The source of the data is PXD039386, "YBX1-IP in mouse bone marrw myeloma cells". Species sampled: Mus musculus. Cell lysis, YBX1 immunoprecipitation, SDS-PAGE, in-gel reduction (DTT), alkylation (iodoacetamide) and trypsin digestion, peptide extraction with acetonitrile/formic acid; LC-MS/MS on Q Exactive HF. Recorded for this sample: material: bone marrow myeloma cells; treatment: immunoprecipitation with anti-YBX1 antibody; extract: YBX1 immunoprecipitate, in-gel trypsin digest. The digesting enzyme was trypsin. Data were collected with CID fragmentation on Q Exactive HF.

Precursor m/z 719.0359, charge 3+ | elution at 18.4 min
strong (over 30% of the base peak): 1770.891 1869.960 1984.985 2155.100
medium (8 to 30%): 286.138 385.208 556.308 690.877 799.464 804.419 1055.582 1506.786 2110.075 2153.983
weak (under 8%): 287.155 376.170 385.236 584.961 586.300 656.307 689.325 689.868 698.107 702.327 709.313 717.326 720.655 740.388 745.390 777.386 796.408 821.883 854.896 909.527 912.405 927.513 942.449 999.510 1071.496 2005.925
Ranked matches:
1. [Carbamidomethyl]-LDVYTQWHQQPQTTKPK | 0.75
2. LD[Carbamidomethyl]VYTQWHQQPQTTKPK | 0.10
Protein match: Palladin (Palld, Q9ET54)
Measured neutral mass: 2154.086 Da
Ions assigned (first sequence): 799.464 [y7] | 927.513 [y8] | 1055.582 [y9] | 689.868 [y11(2+)] | 1506.786 [y12] | 804.419 [y13(2+)] | 1770.891 [y14] | 1869.960 [y15] | 1984.985 [y16] | 286.138 [b2] | 385.208 [b3] | 777.386 [b6] | 909.527 [y8-H2O] | 745.390 [y12-NH3(2+)] | 2155.100 [p] | 556.308 [internal PQTTK]